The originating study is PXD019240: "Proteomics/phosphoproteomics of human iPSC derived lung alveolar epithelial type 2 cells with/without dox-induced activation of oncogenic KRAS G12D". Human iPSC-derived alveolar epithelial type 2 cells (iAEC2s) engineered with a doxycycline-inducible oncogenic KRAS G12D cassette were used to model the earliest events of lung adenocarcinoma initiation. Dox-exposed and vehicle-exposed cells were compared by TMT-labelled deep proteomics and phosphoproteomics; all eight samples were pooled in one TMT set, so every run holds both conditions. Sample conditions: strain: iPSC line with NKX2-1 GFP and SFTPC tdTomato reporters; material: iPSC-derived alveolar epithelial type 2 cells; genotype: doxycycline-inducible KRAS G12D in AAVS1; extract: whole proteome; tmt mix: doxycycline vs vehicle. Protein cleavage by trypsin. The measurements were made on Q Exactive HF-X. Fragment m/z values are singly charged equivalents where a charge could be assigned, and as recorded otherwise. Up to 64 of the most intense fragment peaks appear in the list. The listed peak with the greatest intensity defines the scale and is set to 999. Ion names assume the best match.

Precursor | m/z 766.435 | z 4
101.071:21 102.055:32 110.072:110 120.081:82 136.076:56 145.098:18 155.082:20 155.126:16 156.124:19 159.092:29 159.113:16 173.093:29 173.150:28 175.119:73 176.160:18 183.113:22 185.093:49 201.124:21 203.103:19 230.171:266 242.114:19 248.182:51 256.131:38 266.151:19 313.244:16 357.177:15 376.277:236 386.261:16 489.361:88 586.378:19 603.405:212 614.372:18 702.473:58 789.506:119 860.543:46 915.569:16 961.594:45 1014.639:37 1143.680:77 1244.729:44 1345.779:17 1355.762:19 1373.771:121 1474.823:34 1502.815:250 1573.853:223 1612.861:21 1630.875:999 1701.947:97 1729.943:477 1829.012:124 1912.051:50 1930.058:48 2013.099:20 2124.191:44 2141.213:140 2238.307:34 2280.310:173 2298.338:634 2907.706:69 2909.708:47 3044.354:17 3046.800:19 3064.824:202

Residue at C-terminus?
Residue: lysine (K).

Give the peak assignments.
101.071 Q immonium, 102.055 E immonium, 145.098 int TA-CO, 155.082 int TA-H2O, 173.093 int TA, 183.113 int VT-H2O, 185.093 int TT-H2O, 201.124 int VT, 203.103 int TT, 230.171 cleaved tag, 357.177 int QVE, 376.277 y1, 489.361 y2, 586.378 y3-NH3, 603.405 y3, 702.473 y4, 789.506 y5, 860.543 y6, 915.569 b4, 961.594 y7, 1014.639 b5, 1143.680 b6, 1244.729 b7, 1345.779 a8, 1355.762 b8-H2O, 1373.771 b8, 1474.823 a9, 1502.815 b9, 1573.853 b10, 1612.861 b11-H2O, 1630.875 b11, 1701.947 a12, 1729.943 b12, 1829.012 b13, 1912.051 b14-H2O, 1930.058 b14, 2013.099 b15-H2O

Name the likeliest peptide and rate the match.
#1 (tmt)-AEK(tmt)QVETEEAGVVTTATASVNLK(tmt) | 0.99

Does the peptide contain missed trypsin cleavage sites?
Yes, 1: after K3.

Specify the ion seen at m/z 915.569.
m/z 915.569 corresponds to b4, i.e. the first 4 residues (AEKQ), charge 1+.

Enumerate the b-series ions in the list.
b4, b5, b6, b7, b8, b9, b10, b11, b12, b13 and b14.